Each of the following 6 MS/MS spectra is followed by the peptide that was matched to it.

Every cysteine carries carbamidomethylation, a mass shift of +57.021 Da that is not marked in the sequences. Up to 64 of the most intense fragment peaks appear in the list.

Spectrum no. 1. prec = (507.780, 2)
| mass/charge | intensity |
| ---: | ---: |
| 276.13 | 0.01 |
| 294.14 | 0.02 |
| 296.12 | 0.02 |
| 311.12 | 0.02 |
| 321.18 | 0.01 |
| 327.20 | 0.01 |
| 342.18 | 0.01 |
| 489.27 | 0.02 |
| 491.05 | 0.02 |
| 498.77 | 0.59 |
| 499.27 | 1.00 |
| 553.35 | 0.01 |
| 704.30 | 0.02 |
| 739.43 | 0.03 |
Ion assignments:
553.35,y5
739.43,y6 +W
276.13,b2 +QF
498.77,p-H2O++
499.27,p-NH3++
Ranked matches:
* QFWGHLVK, 90%
Molecular formula: C50H71N13O10
Observed mass: 1013.545 Da
Order not shown by the fragments: Q1-F2, G4-K8

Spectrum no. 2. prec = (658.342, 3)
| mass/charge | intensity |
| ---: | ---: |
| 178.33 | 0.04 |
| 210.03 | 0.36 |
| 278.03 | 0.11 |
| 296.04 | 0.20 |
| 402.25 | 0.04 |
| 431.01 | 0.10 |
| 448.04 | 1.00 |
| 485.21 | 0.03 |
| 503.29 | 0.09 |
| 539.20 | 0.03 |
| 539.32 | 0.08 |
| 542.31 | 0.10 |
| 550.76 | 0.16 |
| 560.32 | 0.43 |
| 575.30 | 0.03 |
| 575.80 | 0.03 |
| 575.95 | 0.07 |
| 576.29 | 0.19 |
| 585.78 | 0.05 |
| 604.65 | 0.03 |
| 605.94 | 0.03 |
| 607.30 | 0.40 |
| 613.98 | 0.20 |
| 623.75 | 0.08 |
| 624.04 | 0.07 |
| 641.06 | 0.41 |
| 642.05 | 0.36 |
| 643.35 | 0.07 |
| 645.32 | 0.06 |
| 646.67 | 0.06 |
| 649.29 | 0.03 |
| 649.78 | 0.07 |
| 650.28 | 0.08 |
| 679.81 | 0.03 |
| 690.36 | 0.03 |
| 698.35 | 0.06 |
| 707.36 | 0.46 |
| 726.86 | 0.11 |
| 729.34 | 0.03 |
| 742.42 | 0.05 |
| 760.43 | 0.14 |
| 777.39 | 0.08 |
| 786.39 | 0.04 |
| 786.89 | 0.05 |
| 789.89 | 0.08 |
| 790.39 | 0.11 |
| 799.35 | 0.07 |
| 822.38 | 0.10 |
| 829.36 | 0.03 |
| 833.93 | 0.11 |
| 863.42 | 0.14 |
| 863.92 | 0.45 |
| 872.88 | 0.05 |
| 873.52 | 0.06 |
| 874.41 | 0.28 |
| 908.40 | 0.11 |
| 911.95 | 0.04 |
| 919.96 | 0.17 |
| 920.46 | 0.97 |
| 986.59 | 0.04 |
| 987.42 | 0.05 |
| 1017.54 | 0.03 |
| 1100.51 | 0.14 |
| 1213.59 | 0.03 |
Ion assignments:
402.25,y3 +INR
503.29,y4 +T
560.32,y5 +G
760.43,y7 +VT
873.52,y8 +I
829.36,b8
987.42,b10 +TG
1100.51,b11 +I
1213.59,b12 +I
542.31,y5-H2O
643.35,y6-H2O
742.42,y7-H2O
Ranked matches:
* NPMDGSQVTGIIVTGTINR, 90%
Molecular formula: C82H141N25O29S
Observed mass: 1972.004 Da
Order not shown by the fragments: N1-V8, T9-G10, V13-T14, I17-R19

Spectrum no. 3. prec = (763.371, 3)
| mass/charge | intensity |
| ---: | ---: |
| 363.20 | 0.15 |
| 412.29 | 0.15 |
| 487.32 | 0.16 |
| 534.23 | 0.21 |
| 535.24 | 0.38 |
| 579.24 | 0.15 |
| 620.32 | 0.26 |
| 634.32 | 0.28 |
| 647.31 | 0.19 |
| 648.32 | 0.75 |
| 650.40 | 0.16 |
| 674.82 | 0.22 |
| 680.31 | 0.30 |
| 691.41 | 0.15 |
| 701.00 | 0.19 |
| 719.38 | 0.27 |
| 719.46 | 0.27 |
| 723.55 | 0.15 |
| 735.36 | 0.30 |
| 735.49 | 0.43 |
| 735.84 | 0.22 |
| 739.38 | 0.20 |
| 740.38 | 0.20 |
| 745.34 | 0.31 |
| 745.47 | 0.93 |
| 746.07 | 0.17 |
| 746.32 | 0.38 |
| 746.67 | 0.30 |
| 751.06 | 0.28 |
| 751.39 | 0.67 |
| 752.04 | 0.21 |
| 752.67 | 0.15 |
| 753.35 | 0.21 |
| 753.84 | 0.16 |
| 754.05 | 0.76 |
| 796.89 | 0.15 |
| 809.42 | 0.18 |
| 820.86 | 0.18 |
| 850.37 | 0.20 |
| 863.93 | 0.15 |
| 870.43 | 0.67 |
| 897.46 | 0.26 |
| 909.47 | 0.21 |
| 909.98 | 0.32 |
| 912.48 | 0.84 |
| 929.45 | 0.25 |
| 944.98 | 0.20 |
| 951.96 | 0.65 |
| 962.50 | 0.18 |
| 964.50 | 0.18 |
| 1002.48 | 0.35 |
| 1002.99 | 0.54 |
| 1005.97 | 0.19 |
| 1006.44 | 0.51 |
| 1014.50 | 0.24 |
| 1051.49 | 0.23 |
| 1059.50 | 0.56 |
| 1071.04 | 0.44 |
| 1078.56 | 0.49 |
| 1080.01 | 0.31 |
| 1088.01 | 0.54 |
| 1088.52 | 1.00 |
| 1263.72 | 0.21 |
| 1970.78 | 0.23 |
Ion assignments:
487.32,y4
912.48,y7 +FYD
739.38,y11++
796.89,y12++ +D
870.43,y13++ +F
951.96,y14++ +Y
1002.48,y15++ +T
1059.50,y16++ +N
1088.01,y17++ +G
680.31,b11-NH3++
753.35,b12-H2O++
753.84,b12-NH3++
1005.97,b16-NH3++
1002.99,y15++ 13C
1088.52,y17++ 13C
Ranked matches:
* IGNTYFDEHWLFYDLINK, 99%
Molecular formula: C110H150N24O30
Observed mass: 2287.091 Da
Order not shown by the fragments: E8-L11, F12-D14, L15-K18

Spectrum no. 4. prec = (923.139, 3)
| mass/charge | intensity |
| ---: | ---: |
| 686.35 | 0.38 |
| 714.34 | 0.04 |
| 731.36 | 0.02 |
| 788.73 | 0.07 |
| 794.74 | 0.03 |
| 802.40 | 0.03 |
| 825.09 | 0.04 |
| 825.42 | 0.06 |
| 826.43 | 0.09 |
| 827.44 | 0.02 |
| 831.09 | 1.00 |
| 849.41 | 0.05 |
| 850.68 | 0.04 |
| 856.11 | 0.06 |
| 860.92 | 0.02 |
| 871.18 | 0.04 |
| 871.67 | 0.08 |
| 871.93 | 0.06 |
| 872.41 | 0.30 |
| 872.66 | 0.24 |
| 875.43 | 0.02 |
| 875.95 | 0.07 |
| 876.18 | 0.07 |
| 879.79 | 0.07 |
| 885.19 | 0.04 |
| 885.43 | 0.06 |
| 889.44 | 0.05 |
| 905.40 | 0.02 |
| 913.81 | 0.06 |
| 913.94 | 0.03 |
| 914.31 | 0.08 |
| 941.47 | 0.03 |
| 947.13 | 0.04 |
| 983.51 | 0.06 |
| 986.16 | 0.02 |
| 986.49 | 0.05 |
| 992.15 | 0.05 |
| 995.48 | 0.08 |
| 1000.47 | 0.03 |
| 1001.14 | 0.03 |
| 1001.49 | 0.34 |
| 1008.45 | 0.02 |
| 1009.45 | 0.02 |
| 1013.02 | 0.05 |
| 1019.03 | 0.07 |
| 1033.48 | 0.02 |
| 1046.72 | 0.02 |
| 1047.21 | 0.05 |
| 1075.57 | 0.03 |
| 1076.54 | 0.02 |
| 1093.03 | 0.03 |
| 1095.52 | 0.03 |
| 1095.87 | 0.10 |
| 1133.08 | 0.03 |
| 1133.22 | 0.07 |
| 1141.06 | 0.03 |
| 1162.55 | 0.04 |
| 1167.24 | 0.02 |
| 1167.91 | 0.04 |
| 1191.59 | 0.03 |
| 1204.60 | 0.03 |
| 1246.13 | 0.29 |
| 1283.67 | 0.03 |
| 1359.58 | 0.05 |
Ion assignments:
827.44,y14++
983.51,y17++ +TNP
1019.03,y18++ +A
1075.57,y19++ +I
1133.08,y20++ +D
1246.13,y22++ +PE
831.09,y22+++
731.36,b6
802.40,b7 +A
885.43,b8-H2O
Ranked matches:
* YLPEDIATNPHLELIENESVETLK, 90%
Molecular formula: C123H195N29O43
Observed mass: 2766.395 Da
Order not shown by the fragments: Y1-L2, P3-E4, T8-P10, H11-K24

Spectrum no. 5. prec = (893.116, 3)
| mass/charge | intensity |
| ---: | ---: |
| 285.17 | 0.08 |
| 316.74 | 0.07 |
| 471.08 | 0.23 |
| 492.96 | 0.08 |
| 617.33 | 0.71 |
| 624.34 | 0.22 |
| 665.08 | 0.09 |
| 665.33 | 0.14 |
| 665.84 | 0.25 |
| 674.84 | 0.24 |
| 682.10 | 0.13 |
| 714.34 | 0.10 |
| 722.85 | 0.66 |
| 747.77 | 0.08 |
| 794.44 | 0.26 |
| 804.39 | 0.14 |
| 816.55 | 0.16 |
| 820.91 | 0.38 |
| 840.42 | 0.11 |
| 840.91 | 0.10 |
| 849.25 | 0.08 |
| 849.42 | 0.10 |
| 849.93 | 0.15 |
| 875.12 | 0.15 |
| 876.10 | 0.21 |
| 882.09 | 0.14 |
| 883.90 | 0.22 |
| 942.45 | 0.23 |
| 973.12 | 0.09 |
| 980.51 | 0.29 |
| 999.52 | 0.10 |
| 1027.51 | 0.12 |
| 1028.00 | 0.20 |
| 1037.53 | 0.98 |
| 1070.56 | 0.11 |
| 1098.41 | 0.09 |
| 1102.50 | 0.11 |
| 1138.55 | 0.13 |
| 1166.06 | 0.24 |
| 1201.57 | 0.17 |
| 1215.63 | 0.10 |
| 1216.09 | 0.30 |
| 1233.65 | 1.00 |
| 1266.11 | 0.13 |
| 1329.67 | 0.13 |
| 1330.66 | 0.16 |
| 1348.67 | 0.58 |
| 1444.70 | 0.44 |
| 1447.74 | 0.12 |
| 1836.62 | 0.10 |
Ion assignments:
624.34,y5
794.44,y7 +GI
980.51,y9 +GE
1037.53,y10 +G
1233.65,y12 +PV
617.33,y12++
1348.67,y13 +D
674.84,y13++
1447.74,y14 +V
804.39,y15++ +C
999.52,b9
1070.56,b10 +A
1329.67,b12 +CV
665.33,b12++
1444.70,b13 +D
722.85,b13++
820.91,b15++ +PV
849.42,b16++ +G
942.45,b18++ +GE
1027.51,b20++ +GI
1166.06,b22++ +NY
1266.11,b24++ +VT
1215.63,y12-H2O
1330.66,y13-H2O
665.84,y13-H2O++
714.34,b13-NH3++
840.42,b16-H2O++
840.91,b16-NH3++
1028.00,b20++ 13C
Ranked matches:
* KPLASSTWQACVDPVGGEGINYVTK, 90%
Molecular formula: C118H185N31O38S
Observed mass: 2676.326 Da
Order not shown by the fragments: K1-Q9, P14-V15, G17-E18, G19-I20, N21-Y22, V23-T24

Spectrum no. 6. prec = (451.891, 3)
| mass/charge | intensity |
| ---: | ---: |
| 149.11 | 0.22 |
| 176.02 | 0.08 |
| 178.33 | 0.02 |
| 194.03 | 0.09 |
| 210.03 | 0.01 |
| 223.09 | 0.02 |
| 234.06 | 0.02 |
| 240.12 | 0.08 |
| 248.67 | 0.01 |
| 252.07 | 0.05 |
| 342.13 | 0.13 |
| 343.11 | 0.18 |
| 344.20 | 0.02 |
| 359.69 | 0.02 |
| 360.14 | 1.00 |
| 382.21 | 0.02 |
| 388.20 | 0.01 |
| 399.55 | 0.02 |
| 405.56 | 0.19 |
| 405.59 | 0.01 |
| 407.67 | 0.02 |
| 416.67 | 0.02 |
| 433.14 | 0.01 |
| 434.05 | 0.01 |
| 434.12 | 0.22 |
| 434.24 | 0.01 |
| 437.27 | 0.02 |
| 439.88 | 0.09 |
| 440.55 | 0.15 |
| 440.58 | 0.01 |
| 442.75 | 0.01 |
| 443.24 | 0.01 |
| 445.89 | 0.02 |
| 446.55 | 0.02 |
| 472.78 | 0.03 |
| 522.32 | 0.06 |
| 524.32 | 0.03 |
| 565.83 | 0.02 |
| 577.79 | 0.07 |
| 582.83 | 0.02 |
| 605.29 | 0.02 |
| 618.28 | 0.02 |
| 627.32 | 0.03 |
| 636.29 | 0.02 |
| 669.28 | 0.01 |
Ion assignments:
636.29,y6
605.29,b5
359.69,b6++ +I
388.20,b7++ +G
618.28,y6-H2O
445.89,p-H2O+++
Ranked matches:
* RPGMYIGSTSER, 90%
Molecular formula: C56H92N18O19S
Observed mass: 1352.651 Da
Order not shown by the fragments: R1-Y5, S8-R12

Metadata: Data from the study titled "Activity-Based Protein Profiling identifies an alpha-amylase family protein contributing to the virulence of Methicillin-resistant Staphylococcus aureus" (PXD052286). Source organism: Staphylococcus aureus. The digest was prepared with trypsin. Spectra from LTQ Orbitrap, fragmentation method CID.